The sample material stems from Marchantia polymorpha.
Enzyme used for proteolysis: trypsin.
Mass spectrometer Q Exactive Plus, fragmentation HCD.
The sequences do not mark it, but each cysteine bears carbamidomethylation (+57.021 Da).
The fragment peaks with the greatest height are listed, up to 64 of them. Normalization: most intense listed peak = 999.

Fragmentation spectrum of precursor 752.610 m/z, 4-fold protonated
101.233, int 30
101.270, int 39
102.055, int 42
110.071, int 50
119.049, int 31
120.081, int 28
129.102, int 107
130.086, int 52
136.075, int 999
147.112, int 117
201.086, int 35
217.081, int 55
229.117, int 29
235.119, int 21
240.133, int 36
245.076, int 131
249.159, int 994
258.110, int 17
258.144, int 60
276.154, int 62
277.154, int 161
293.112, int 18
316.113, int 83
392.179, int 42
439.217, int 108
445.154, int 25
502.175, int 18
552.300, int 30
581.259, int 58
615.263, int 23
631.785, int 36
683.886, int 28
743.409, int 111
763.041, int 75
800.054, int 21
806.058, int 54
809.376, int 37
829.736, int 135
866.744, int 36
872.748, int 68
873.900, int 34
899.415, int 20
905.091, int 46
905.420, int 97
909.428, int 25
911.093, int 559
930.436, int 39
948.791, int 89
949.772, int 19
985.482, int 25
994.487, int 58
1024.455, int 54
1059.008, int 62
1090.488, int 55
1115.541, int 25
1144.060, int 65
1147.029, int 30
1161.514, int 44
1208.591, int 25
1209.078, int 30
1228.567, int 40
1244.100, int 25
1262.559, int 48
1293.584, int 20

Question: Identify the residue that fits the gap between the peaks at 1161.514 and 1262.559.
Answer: The residue matching the gap of 101.045 is threonine (T), residue mass 101.048.

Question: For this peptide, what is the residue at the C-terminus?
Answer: Lysine [K].

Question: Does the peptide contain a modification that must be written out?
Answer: The answer is no.

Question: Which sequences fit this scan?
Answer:
#1 YIDEAEGLEKIENLQTHDNNEIYEK, 99%

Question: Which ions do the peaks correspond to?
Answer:
* 147.112 = y_1
* 276.154 = y_2
* 439.217 = y_3
* 552.300 = y_4
* 909.428 = y_7
* 1024.455 = y_8
* 1161.514 = y_9
* 581.259 = y_9++
* 1262.559 = y_10
* 631.785 = y_10++
* 809.376 = y_13++
* 873.900 = y_14++
* 930.436 = y_15++
* 994.487 = y_16++
* 1059.008 = y_17++
* 1115.541 = y_18++
* 1144.060 = y_19++
* 763.041 = y_19+++
* 1208.591 = y_20++
* 806.058 = y_20+++
* 1244.100 = y_21++
* 829.736 = y_21+++
* 872.748 = y_22+++
* 911.093 = y_23+++
* 948.791 = y_24+++
* 277.154 = b_2
* 392.179 = b_3
* 1228.567 = b_21++
* 129.102 = y_1-H2O
* 130.086 = y_1-NH3
* 258.144 = y_2-H2O
* 985.482 = y_16-H2O++
* 249.159 = a_2
* 201.086 = int EA
* 217.081 = int DE-CO
* 229.117 = int ID
* 245.076 = int DE
* 258.110 = int AEG
* 293.112 = int YE
* 316.113 = int DEA
* 445.154 = int DEAE
* 102.055 = immonium E
* 110.071 = immonium H
* 136.075 = immonium Y

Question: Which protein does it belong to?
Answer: Importin subunit alpha (AXG93_154s1720, A0A176VIB3), residues 461 to 485.

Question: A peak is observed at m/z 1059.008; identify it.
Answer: m/z 1059.008 is due to y_17++, that is, the last 17 residues (EKIENLQTHDNNEIYEK), charge 2+.

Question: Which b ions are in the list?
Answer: b2, b3 and b21.

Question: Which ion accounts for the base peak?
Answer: Identity of m/z 136.075: immonium Y - the immonium ion of tyrosine.